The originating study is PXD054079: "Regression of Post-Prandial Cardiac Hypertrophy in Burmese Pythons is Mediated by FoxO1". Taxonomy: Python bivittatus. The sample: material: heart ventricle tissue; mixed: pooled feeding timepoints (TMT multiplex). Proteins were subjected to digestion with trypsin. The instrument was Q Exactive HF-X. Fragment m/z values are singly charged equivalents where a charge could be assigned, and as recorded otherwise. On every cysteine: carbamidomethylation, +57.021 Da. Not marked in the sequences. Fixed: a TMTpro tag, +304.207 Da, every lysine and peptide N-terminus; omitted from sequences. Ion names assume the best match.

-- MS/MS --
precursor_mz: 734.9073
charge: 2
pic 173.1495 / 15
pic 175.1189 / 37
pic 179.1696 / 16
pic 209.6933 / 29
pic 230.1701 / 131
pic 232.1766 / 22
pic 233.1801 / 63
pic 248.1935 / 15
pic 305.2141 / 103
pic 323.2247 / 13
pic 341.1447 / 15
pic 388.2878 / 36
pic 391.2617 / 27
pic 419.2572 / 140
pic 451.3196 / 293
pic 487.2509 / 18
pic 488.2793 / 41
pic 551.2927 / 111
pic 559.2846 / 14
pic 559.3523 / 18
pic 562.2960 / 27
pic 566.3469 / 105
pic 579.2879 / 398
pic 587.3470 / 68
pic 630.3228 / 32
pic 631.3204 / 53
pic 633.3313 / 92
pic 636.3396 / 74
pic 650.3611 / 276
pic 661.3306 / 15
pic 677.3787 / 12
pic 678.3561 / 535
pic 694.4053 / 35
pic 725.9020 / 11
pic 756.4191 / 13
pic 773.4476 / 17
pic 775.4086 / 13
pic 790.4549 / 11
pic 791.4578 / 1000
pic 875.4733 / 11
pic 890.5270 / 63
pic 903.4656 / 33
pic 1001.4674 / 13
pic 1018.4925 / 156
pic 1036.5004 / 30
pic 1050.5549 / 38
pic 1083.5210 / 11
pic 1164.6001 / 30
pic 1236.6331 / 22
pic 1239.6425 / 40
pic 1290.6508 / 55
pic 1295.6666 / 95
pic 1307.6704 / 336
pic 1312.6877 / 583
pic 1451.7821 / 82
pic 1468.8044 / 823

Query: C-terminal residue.
Lysine, symbol K.

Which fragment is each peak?
451.3196 y1 +K | 566.3469 y2 +D | 694.4053 y3 +Q | 791.4578 y4 +P | 890.5270 y5 +V | 1050.5549 y6 +C | 419.2572 b1 +N | 579.2879 b2 +C | 678.3561 b3 +V | 775.4086 b4 +P | 903.4656 b5 +Q | 1018.4925 b6 +D | 677.3787 y3-NH3 | 773.4476 y4-H2O | 661.3306 b3-NH3 | 1001.4674 b6-NH3 | 391.2617 a1 | 551.2927 a2 | 650.3611 a3 | 875.4733 a5 | 725.9020 precursor-H2O^2 | 1468.8044 precursor | 341.1447 internal-PQD | 305.2141 cleaved tag

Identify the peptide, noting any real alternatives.
NCVPQDK
Match confidence: near certain
Alternatives: nothing close

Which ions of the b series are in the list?
b1, b2, b3, b4, b5 and b6.

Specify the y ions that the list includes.
y1, y2, y3, y4, y5 and y6.

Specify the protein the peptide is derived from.
Sperm acrosome membrane-associated protein 4-like (LOC103054673, A0A9F2R4M6), residues 65 to 71.

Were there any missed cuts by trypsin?
There are none.